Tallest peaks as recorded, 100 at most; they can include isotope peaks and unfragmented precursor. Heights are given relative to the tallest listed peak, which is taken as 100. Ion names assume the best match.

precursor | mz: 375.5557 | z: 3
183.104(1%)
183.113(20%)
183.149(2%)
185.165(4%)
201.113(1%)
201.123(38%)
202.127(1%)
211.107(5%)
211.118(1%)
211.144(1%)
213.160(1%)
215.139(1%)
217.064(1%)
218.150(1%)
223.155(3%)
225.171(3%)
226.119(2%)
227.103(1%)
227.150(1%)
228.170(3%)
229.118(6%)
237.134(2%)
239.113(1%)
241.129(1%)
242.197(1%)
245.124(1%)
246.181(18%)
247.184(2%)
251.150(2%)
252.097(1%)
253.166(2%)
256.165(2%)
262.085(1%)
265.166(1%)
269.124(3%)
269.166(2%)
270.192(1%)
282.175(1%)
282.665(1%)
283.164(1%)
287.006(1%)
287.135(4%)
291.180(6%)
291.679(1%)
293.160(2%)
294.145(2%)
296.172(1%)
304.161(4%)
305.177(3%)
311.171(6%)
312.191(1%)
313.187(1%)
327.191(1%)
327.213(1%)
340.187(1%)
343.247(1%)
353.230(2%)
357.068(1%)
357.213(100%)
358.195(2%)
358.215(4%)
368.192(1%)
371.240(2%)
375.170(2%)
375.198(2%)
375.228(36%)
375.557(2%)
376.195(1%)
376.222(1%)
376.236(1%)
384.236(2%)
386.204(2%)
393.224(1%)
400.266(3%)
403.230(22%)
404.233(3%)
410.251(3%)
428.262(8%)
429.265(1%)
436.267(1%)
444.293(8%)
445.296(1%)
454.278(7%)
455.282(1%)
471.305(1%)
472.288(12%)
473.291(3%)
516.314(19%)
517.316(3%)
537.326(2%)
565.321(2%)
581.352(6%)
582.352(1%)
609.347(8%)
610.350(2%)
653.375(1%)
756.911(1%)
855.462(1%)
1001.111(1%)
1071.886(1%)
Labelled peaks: 304.161 y2 +ER | 403.230 y3 +V | 516.314 y4 +I | 653.375 y5 +H | 327.191 y5++ | 855.462 y7 +TT | 270.192 b2 +RL | 371.240 b3 +T | 472.288 b4 +T | 609.347 b5 +H | 305.177 b5++ | 287.135 y2-NH3 | 386.204 y3-NH3 | 253.166 b2-NH3 | 353.230 b3-H2O | 454.278 b4-H2O | 296.172 b5-H2O++ | 242.197 a2 | 343.247 a3 | 444.293 a4 | 581.352 a5 | 375.557 precursor+++ | 404.233 y3 M+1 | 445.296 a4 M+1 | 455.282 b4-H2O M+1 | 473.291 b4 M+1 | 517.316 y4 M+1 | 582.352 a5 M+1 | 610.350 b5 M+1
Peptide call: RLTTHIVER
Conf.: confident
Chemical formula: C48H85N17O14
Precursor error: -0.8 ppm
Share of listed intensity explained: 27%
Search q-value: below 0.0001
Source protein: Sepiapterin reductase (CT0609, Q8KES3)
Position in protein: 75-83
Species: Chlorobaculum tepidum
Precursor neutral mass: 1123.645 Da

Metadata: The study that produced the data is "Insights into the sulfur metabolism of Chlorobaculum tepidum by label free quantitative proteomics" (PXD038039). Biological source: Chlorobaculum tepidum TLS. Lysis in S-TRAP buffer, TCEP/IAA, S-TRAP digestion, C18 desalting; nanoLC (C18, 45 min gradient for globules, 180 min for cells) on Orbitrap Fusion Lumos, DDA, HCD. The sample: material: whole cell lysate; time: 20 hours post incubation. Proteolytic enzyme: trypsin. Fragmented by HCD.